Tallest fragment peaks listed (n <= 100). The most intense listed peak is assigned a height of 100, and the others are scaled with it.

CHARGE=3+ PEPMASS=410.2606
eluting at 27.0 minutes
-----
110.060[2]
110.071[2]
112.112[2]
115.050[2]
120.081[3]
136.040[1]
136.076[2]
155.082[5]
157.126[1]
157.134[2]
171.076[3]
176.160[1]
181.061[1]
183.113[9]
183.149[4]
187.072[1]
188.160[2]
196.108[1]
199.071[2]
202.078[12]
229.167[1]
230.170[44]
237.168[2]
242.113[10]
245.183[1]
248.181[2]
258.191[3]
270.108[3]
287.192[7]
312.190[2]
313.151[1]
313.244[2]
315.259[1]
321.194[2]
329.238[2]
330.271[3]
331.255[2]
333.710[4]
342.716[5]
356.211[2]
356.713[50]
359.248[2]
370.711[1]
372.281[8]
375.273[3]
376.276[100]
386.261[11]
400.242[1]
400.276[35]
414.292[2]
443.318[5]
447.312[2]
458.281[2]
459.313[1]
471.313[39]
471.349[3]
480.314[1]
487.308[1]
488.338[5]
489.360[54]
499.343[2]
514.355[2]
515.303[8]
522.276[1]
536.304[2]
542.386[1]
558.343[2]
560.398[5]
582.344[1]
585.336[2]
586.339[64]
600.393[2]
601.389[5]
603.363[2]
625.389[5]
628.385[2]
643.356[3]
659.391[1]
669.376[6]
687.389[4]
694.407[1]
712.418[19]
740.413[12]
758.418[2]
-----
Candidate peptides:
1. [TMT6plex]-GLADT[Dehydrated]ALK[TMT6plex] - probable
Mass error: +0.6 ppm
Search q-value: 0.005
Measured neutral mass: 1227.760 Da
Order not fixed by the main ion series: none
Fragment assignments:
internal T[Dehydrated]A	155.082
internal DT[Dehydrated]-CO	171.076
internal DT[Dehydrated]-H2O	181.061
internal AD	187.072
internal DT[Dehydrated]	199.071
whole tag	230.170
y2^2	245.183
internal ADT[Dehydrated]	270.108
b1	287.192
y1-NH3	359.248
a2	372.281
y1	376.276
b2	400.276
a3	443.318
b3	471.313
y2-H2O	471.349
y2	489.360
y3-H2O	542.386
a4	558.343
y3	560.398
b4	586.339
b5	669.376
a6	712.418
b6	740.413

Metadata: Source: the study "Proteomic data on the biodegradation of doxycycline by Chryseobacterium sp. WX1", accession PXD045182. The origin of the sample is Chryseobacterium sp. P567. Experimental condition: strain: WX1; material: cells; time: 24 h; medium: doxycycline degradation medium. Proteolytic enzyme: trypsin. Fragmentation: HCD; instrument: Orbitrap Exploris 480.